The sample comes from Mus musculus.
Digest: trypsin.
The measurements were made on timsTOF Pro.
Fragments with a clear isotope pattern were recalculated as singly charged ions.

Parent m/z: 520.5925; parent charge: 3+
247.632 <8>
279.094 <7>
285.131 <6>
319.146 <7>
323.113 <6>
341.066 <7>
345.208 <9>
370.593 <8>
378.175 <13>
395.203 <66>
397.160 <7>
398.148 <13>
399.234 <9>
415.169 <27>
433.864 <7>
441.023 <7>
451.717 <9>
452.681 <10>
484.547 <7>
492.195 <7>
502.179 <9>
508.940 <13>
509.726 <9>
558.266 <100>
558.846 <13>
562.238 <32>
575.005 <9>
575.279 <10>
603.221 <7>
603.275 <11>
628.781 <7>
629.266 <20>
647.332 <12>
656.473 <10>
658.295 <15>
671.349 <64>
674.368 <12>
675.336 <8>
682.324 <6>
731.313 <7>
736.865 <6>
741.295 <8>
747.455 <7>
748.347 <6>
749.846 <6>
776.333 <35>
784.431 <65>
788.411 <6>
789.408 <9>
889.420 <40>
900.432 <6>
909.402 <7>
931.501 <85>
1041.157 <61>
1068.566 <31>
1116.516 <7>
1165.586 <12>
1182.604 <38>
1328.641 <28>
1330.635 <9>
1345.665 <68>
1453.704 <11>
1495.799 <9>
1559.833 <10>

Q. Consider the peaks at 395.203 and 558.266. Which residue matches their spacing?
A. Gap of 163.063 observed, consistent with residue mass 163.063 for tyrosine (Y).

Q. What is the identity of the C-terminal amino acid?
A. Arginine, i.e. R.

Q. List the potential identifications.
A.
#1 DVYNHFLLYYGR - almost certain

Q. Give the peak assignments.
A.
- y(3)-17, 378.175
- y(3), 395.203
- internal YNH, 415.169
- y(4), 558.266
- internal YNHF, 562.238
- b(5), 629.266
- y(5), 671.349
- b(6), 776.333
- y(6), 784.431
- b(7), 889.420
- y(7), 931.501
- y(8), 1068.566
- y(9), 1182.604
- y(10), 1345.665

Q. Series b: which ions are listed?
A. b5, b6 and b7.